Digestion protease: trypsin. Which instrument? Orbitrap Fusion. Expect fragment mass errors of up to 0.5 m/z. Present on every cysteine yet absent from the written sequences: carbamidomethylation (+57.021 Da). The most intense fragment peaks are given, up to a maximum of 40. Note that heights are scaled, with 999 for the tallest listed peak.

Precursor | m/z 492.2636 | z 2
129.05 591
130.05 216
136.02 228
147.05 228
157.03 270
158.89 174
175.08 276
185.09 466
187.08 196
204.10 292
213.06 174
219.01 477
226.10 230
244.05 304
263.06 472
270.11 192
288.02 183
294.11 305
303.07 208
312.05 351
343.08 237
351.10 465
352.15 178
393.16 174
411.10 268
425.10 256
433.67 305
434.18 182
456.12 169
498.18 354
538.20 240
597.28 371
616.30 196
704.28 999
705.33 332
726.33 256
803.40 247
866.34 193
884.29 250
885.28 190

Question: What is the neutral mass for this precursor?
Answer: Multiplying (m/z − 1.00728) by 2 gives a neutral mass of 982.513 Da.

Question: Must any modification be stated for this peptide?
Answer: Nope.

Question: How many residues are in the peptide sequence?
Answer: 9 residues long.

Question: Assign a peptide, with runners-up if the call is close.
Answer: VGTEVFFGK (confidence 0.99)

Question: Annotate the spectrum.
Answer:
- 129.05: a2
- 147.05: y1
- 157.03: b2
- 187.08: y2-NH3
- 204.10: y2
- 351.10: y3
- 498.18: y4
- 597.28: y5
- 726.33: y6
- 866.34: y8-H2O
- 884.29: y8

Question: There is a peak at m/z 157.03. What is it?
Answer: The peak at m/z 157.03 belongs to b2, i.e. the first 2 residues (VG), charge 1+.

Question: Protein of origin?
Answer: Glycosyl transferase, group 1 (Tery_1360, Q116A2), residues 714 to 722.

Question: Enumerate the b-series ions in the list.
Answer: b2.

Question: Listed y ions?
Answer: y1, y2, y3, y4, y5, y6 and y8.